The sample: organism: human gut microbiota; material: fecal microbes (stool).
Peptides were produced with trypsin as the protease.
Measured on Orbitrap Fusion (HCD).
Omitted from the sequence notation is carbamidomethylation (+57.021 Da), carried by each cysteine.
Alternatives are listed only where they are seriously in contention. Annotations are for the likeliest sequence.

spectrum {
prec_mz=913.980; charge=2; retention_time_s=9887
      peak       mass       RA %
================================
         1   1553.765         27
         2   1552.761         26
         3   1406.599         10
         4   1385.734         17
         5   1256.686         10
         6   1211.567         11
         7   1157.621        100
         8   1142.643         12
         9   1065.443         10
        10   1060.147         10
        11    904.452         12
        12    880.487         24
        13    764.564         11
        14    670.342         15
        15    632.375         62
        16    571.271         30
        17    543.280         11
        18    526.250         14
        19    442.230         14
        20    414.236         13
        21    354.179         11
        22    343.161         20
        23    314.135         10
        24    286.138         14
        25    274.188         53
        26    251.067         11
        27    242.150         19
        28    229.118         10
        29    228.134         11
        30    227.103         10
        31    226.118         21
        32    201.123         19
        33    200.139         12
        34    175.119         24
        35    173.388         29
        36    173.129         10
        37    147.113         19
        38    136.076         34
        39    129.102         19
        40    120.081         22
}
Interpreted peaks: 147.113 is y1 +K, 632.375 is y5, 1157.621 is y10, 1256.686 is y11 +V, 1385.734 is y12 +E, 286.138 is b3 +GDL, 343.161 is b4 +G, 442.230 is b5 +V, 571.271 is b6 +E, 670.342 is b7 +V, 129.102 is y1-H2O, 414.236 is a5, 543.280 is a6, 201.123 is internal DL-CO, 229.118 is internal DL, 242.150 is internal LQ, 526.250 is internal PAEEV, 120.081 is immonium F
Sequence: GDLGVEVPAEEVPFLQK, probability 0.99
Calculated monoisotopic mass: 1825.9462 Da | Share of listed intensity explained: 53% | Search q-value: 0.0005 | Observed mass: 1825.945 Da | Residues whose order the peaks leave open: G1-L3, P8-V12, P13-Q16